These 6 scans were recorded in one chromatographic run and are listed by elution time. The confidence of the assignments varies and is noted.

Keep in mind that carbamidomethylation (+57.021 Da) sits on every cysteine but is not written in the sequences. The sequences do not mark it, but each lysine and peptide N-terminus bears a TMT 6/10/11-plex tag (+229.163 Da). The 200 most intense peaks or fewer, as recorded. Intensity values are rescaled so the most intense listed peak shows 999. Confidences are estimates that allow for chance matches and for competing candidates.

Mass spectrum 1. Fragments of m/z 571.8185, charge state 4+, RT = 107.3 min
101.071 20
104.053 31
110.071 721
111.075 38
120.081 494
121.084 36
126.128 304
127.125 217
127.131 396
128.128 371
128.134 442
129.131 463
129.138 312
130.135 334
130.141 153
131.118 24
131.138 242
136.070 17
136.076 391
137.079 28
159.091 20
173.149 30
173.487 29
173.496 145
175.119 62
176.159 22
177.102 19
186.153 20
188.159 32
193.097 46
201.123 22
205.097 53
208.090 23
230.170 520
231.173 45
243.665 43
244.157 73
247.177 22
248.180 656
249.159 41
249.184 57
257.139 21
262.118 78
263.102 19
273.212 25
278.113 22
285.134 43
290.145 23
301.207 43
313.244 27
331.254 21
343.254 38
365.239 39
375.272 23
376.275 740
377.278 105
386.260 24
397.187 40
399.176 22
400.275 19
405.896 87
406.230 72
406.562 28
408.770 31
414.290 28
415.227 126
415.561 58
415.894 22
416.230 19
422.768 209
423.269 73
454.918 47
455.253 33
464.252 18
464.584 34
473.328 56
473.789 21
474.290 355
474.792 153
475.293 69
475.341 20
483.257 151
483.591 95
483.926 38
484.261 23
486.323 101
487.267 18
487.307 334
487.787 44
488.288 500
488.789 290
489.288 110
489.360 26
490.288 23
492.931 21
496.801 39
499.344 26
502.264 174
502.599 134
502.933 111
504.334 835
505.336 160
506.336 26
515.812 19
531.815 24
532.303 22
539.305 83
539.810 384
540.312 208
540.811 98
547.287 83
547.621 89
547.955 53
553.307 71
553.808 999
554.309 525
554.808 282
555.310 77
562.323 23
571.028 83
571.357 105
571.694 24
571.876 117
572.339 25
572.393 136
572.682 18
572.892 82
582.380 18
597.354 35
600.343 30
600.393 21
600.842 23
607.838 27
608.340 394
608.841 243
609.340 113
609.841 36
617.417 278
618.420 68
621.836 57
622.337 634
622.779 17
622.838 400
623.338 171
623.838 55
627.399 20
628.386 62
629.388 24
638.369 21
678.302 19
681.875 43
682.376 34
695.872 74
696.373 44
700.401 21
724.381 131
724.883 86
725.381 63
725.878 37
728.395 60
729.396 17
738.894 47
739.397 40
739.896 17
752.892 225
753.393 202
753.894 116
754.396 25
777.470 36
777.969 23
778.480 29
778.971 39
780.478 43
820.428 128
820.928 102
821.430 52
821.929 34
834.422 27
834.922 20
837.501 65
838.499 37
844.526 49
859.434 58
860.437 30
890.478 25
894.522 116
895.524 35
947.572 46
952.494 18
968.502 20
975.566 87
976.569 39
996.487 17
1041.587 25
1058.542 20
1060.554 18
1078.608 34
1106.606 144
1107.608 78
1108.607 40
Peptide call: no peptide assigned
Measured neutral mass: 2283.245 Da

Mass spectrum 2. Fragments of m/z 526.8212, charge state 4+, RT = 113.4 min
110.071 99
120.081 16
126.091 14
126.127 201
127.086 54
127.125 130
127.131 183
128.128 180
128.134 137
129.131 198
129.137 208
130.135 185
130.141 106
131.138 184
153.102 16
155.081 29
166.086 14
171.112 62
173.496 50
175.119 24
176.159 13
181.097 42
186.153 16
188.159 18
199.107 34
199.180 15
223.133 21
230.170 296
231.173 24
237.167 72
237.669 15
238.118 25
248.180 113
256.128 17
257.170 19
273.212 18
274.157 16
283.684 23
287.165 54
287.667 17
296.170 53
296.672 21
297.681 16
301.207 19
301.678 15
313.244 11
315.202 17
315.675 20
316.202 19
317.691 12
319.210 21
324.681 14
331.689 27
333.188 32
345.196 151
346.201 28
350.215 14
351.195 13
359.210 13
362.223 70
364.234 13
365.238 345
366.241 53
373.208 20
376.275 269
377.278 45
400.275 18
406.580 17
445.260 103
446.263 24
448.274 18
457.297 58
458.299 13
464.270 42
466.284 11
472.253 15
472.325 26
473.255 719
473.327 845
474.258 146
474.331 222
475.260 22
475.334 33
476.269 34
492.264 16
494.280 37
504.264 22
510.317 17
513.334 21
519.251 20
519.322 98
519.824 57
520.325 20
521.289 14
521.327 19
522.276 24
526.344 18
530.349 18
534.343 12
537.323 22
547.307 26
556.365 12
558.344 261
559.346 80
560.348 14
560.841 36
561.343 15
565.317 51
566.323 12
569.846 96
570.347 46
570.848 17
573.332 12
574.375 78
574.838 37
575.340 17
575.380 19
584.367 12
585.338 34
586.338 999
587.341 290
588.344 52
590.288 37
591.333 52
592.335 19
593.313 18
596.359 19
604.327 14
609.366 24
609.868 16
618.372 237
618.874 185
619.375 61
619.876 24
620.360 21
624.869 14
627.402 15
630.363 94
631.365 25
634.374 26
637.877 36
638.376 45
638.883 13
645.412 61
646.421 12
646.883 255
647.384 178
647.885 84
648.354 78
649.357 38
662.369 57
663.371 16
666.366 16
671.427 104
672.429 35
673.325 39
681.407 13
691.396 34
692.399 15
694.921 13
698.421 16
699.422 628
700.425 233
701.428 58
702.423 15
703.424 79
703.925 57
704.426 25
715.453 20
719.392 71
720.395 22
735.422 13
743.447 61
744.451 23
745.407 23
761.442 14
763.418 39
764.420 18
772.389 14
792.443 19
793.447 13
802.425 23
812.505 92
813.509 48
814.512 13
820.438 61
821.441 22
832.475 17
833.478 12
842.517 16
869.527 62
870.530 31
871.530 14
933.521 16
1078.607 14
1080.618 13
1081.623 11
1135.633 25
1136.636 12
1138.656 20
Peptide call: no reliable match
Measured neutral mass: 2103.256 Da

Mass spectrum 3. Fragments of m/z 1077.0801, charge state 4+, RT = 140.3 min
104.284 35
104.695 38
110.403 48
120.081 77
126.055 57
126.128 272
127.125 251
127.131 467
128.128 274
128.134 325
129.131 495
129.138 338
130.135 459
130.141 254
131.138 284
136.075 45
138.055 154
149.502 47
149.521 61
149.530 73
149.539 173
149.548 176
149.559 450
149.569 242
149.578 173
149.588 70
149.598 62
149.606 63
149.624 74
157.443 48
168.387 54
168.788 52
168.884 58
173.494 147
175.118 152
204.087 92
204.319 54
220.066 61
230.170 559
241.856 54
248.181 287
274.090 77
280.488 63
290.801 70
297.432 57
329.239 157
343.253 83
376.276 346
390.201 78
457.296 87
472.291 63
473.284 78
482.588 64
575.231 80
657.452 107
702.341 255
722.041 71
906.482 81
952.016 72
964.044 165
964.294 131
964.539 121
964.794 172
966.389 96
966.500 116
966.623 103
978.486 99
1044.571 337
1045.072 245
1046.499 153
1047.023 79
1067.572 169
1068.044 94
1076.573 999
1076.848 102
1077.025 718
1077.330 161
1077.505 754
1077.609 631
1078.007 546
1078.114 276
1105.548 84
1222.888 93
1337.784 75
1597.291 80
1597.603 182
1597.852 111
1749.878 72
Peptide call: unidentified
Measured neutral mass: 4304.291 Da

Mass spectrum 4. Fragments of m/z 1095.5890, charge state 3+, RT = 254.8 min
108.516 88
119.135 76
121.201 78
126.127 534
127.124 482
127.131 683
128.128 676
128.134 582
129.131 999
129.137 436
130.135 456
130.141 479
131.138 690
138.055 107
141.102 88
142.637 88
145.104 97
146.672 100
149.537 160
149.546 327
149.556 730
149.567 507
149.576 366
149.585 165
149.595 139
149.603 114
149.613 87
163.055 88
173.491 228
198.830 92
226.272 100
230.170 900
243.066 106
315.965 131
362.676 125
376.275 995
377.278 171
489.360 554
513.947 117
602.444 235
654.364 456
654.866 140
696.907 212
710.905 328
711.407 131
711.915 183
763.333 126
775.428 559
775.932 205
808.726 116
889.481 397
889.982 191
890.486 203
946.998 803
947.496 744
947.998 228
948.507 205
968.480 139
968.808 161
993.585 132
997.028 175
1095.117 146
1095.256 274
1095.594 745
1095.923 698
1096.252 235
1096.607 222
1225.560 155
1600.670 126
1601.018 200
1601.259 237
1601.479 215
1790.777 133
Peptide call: none found
Measured neutral mass: 3283.745 Da

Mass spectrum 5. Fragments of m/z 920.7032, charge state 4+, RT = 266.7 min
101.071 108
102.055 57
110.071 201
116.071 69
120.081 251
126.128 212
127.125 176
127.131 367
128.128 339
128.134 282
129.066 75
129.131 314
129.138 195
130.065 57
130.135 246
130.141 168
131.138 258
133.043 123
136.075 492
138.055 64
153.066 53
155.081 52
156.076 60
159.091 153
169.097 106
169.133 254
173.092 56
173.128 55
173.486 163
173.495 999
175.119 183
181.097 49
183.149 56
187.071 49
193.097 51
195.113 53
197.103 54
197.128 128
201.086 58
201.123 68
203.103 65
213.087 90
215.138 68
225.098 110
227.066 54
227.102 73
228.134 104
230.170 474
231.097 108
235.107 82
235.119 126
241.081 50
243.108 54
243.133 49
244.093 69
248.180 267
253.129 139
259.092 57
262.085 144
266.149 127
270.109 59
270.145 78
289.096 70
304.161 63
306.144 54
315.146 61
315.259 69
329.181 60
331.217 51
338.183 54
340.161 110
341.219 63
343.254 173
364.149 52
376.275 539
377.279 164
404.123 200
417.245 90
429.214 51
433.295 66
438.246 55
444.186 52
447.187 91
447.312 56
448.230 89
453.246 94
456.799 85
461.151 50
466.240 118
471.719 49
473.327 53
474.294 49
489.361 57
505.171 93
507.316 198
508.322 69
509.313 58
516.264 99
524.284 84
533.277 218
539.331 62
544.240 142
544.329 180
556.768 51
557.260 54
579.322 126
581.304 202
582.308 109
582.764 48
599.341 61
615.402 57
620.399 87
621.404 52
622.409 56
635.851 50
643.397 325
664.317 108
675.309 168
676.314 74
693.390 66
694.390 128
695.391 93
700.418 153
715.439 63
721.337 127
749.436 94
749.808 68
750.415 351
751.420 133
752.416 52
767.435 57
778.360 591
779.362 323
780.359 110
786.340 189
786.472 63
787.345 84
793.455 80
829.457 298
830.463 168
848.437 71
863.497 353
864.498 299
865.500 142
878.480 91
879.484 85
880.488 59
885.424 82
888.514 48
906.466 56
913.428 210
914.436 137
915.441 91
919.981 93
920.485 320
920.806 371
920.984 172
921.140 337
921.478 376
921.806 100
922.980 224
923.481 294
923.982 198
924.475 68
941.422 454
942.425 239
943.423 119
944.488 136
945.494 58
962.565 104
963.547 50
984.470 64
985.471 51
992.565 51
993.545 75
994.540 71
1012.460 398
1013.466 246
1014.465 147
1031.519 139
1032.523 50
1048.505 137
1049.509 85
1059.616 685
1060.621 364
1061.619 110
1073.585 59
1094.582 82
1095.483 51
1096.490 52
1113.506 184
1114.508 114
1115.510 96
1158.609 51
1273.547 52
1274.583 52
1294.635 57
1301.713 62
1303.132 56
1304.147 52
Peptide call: none found
Measured neutral mass: 3678.784 Da
Seems to contain ions of: TSDMGGYATCQDFTEAVIGALSHP, charge 3, m/z 919.76; its peaks: y1 116.071, y2 253.129, y3 340.161, y4 453.246, y5 524.284, b3 533.277, y6 581.304, b4 664.317, y7 694.390, b5 721.337, b6 778.360, y8 793.455, y9 864.498, b7 941.422, b8 1012.460, y11 1094.582, b9 1113.506, b10 1273.547

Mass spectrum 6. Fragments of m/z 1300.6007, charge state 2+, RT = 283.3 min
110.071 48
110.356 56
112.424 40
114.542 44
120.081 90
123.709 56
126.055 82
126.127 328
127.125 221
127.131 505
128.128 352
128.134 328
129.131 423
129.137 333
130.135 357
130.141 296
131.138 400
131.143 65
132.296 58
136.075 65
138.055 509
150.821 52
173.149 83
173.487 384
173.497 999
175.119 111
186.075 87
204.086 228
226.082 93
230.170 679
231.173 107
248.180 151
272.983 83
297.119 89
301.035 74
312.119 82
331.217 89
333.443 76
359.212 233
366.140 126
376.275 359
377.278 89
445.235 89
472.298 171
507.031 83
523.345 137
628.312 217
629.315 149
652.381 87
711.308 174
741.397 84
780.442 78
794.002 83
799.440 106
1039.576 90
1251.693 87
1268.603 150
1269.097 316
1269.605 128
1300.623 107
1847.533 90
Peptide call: not identified
Measured neutral mass: 2599.187 Da

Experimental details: Species of origin: Sus scrofa domesticus. Myocardial proteins were digested with trypsin on 30K filters and labelled with TMT10plex. Peptides were separated on a 50 cm C18 nano-column with a 300 min gradient and analysed on an Orbitrap Fusion by DDA with HCD fragmentation. Enzymatic digestion was performed using trypsin. Fragment spectra were generated by HCD and measured on Orbitrap Fusion.